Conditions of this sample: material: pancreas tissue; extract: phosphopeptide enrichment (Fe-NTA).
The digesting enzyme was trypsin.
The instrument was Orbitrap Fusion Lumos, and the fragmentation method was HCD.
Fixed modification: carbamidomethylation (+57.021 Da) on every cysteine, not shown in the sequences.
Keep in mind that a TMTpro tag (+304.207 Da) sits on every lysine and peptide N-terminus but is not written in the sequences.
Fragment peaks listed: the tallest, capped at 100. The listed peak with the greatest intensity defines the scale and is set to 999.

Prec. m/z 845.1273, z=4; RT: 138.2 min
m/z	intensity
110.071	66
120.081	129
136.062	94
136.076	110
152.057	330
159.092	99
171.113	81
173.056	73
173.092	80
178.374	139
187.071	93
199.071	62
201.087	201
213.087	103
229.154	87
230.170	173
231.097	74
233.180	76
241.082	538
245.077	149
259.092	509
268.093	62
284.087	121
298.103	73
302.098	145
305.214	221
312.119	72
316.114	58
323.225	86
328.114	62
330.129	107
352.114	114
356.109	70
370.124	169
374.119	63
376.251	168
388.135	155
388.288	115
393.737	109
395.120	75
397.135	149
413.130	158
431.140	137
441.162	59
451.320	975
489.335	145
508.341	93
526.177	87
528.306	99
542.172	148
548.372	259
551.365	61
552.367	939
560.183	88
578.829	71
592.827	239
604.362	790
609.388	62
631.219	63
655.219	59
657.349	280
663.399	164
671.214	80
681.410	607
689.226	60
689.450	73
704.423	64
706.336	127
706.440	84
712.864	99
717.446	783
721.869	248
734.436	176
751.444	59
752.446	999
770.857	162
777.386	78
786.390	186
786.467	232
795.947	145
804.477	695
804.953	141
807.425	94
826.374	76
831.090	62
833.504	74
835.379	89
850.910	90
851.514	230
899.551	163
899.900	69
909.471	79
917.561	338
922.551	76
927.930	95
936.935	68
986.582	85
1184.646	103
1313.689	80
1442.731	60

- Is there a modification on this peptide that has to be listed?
  Yes, namely phosphorylation on S7 and phosphorylation on S8.

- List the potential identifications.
  ALDISLS(+79.97)S(+79.97)EEEEEGDEEEAVAETK (very strong, 98%)

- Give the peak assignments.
  171.113	int(AV)
173.056	int(GD)
173.092	int(EA-CO)
187.071	int(EG)
201.087	int(EA)
213.087	int(ET-H2O)
231.097	int(ET)
241.082	int(EE-H2O)
245.077	int(DE)
259.092	int(EE)
284.087	int(EGD-H2O)
298.103	int(EEG-H2O)
302.098	int(EGD)
305.214	intact tag
312.119	int(EEA-H2O)
316.114	int(EEG)
330.129	int(EEA)
356.109	int(DEE-H2O)
370.124	int(EEE-H2O)
374.119	int(DEE)
376.251	b1
388.135	int(EEE)
431.140	int(EEGD)
451.320	y1
489.335	b2
552.367	y2
604.362	b3
663.399	y3-H2O
681.410	y3
689.450	a4
717.446	b4
734.436	y4-H2O
752.446	y4
786.467	b5-H2O
804.477	b5
833.504	y5-H2O
851.514	y5
899.551	b6-H2O
917.561	b6
922.551	y6
986.582	b7-H3PO4

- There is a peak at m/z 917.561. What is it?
  At m/z 917.561 the ion is b6, which denotes the first 6 residues (ALDISL), charge 1+.

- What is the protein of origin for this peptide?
  pre-rRNA 2'-O-ribose RNA methyltransferase FTSJ3 (Ftsj3, Q9DBE9), residues 329 to 352.

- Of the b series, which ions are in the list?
  b1, b2, b3, b4, b5 and b6.

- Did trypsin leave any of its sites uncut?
  None present.